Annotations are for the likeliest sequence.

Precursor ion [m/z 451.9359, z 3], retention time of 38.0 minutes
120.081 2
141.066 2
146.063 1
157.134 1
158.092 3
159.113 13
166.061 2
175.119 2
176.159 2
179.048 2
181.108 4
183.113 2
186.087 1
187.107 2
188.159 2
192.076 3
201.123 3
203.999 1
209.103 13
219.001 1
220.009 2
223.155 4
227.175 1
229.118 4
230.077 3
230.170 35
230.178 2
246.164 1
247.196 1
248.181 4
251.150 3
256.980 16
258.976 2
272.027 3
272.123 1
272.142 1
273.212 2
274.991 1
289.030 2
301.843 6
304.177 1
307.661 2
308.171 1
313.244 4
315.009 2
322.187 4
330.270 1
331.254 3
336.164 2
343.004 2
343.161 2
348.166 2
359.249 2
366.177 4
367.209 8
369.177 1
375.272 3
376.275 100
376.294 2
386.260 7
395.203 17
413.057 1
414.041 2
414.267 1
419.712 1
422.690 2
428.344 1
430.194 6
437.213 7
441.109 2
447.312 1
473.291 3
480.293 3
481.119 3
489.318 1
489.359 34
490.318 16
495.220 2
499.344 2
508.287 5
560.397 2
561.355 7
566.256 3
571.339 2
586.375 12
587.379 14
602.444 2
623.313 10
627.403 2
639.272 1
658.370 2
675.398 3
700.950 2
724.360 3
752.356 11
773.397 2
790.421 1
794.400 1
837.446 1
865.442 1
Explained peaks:
376.275 → y1
230.170 → cleaved tag
489.359 → y2
395.203 → b4
159.113 → a2
752.356 → b7
623.313 → b6
367.209 → a4
437.213 → int AHID
508.287 → b5
366.177 → int HID
322.187 → int AHI
480.293 → a5
724.360 → a7
359.249 → y1-NH3
602.444 → y3
187.107 → b2
495.220 → int HIDE
865.442 → b8
308.171 → int VAH
837.446 → a8
Rank 1: SVAHIDELIK[+229.1629], 99%
Chemical formula: C58[13C]4H105N14[15N]O18 | Calculated monoisotopic mass: 1352.7867 Da | Precursor error: -0.6 ppm | Share of listed intensity explained: 53% | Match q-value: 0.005 | From protein: Hemocyanin type 1 (A0A7R6RYX0) | Residues the ladder does not order: S1-V2, A3-H4

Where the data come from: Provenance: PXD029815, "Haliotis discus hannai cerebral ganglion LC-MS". Source species: Haliotis discus hannai. The sample: run type: fraction series; material: cerebral ganglion; time of day: 00:00 (group D) and 12:00 (group L) mixed in TMT set. Protein digestion was performed with trypsin. These are HCD spectra acquired on LTQ FT.